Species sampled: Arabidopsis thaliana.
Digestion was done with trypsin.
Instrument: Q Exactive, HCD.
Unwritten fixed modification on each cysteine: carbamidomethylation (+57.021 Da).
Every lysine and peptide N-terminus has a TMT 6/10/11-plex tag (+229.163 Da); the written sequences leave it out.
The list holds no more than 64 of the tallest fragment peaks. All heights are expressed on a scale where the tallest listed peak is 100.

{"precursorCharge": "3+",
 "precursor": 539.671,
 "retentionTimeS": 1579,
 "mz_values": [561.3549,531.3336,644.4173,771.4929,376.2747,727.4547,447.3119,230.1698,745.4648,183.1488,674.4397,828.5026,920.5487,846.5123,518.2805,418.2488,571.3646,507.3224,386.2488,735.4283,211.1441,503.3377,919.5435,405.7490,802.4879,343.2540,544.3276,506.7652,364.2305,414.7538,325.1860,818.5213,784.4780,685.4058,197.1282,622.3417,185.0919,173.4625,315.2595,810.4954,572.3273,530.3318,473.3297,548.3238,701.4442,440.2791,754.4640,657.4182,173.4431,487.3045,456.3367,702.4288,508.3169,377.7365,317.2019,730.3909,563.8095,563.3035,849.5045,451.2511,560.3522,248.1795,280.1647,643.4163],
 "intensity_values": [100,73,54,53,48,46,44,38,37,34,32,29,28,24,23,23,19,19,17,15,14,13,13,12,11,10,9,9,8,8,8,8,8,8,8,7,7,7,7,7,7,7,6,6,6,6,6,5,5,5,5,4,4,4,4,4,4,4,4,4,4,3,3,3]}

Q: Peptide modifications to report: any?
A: No.

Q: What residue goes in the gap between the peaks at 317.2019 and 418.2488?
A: The gap equals 101.0469 and corresponds to threonine (T), which has a residue mass of 101.0477.

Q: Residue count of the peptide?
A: Peptide length = 11 residues.

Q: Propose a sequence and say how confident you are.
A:
1. STILTTPLNAK [fairly high, 90%]
2. STLLTTPINAK [very low, 10%]

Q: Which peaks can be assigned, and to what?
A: internal PL-CO (183.1488), internal PL (211.1441), whole tag (230.1698), b1 (317.2019), internal PLN (325.1860), y1 (376.2747), y5-NH3(2+) (377.7365), y5(2+) (386.2488), b2 (418.2488), y2 (447.3119), a3 (503.3377), b3 (531.3336), y3-NH3 (544.3276), y3 (561.3549), b4 (644.4173), y4-NH3 (657.4182), y4 (674.4397), b5-H2O (727.4547), b5 (745.4648), y5-NH3 (754.4640), y5 (771.4929), a6 (818.5213), b6-H2O (828.5026), b6 (846.5123)

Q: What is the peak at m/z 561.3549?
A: m/z 561.3549 is labelled y3, which refers to the last 3 residues (NAK), charge 1+.